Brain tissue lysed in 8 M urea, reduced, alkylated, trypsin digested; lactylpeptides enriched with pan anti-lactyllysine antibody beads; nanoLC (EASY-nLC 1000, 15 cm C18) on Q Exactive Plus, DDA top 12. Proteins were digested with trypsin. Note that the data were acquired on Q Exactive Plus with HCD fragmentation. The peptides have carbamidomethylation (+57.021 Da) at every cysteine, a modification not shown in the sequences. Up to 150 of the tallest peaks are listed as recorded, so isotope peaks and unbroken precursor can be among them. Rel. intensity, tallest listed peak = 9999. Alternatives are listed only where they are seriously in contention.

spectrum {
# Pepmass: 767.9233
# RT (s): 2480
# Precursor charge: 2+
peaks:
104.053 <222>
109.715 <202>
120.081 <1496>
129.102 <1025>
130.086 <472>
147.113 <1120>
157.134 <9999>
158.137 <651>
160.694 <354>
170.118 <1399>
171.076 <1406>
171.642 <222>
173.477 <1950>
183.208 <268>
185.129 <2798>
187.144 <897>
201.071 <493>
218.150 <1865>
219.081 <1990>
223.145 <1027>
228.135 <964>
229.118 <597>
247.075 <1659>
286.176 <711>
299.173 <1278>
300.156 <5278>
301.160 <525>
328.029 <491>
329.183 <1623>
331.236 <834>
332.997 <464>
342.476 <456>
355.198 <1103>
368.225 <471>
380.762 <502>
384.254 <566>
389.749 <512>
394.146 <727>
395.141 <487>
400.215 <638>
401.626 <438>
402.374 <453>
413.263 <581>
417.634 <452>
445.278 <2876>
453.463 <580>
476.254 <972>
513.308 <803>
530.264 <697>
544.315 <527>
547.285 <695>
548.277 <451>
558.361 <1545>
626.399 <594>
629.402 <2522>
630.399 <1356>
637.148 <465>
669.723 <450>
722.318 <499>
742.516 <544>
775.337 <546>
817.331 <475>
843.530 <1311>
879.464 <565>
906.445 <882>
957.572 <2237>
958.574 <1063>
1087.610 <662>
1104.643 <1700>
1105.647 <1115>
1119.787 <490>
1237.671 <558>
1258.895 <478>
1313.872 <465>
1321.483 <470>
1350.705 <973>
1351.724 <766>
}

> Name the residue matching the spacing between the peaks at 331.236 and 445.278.
The gap is 114.042, which matches asparagine (N), residue mass 114.043.

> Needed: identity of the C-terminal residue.
K = lysine.

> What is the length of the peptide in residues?
It contains 13 residues.

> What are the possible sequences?
AIDMFNK[+86.0368]AINLAK
Match confidence: fairly high
Other possibilities: nothing close

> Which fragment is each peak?
a2 157.13 | b3 300.16 | y4 445.28 | b2 185.13 | y6 629.40 | y8 957.57 | DM-28 internal 219.08 | y2 218.15 | y9 1104.64 | DM internal 247.08 | NK[+86.0368] internal 329.18 | y5 558.36 | immonium F 120.08 | y6+i 630.40 | y7 843.53 | AIN internal 299.17 | y1 147.11 | y9+i 1105.65 | y8+i 958.57 | y1-18 129.10 | y11 1350.71 | FNK[+86.0368] internal 476.25 | IN internal 228.14 | b7 906.45 | y3 331.24 | NK[+86.0368]AI internal 513.31 | DMF internal 394.15 | K[+86.0368]A internal 286.18 | FNK[+86.0368]A internal 547.29 | y9-17 1087.61 | a2+i 158.14 | ID internal 229.12 | y9-17^2 544.32 | b3+i 301.16 | y1-17 130.09 | immonium M 104.05

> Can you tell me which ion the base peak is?
What appears at m/z 157.134 is a2, namely the first 2 residues (AI), charge 1+, minus CO.

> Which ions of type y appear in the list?
y1, y2, y3, y4, y5, y6, y7, y8, y9 and y11.

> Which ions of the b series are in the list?
b2, b3 and b7.

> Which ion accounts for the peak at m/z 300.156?
You are looking at b3 at m/z 300.156, which corresponds to the first 3 residues (AID), charge 1+.